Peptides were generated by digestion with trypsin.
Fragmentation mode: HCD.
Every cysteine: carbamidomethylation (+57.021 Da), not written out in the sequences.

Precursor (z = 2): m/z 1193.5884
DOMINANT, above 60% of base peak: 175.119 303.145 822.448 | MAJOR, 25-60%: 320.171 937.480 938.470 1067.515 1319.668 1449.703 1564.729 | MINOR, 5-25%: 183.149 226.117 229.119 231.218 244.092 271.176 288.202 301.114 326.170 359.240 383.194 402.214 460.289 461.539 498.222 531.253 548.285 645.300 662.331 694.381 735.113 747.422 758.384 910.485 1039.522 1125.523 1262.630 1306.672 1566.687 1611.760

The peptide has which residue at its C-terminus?
Arginine, symbol R.

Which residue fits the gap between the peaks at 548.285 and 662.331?
The gap equals 114.046 and corresponds to asparagine (N), which has a residue mass of 114.043.

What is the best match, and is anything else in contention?
  YRVENLYEGPLDDQYATAIR, 99%

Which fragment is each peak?
303.145 b2-NH3
175.119 y1
822.448 y7
937.480 y8
1067.515 b8
1564.729 b13
938.470 b7
320.171 b2
1449.703 b12
1319.668 y12
244.092 internal-EN
1039.522 a8
271.176 y2-NH3
548.285 b4
326.170 internal-PLD
1611.760 y14
402.214 b3-NH3
288.202 y2
1262.630 y11
229.119 internal-VE
662.331 b5
383.194 internal-GPLD
758.384 b6-NH3
531.253 b4-NH3
460.289 y4
645.300 b5-NH3
694.381 y6
359.240 y3

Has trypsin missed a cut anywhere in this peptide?
1 found, after R2.

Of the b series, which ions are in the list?
b2, b4, b5, b7, b8, b12 and b13.

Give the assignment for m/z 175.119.
At m/z 175.119: y1, corresponding to the last residue (R), charge 1+.

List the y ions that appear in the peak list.
y1, y2, y3, y4, y6, y7, y8, y11, y12 and y14.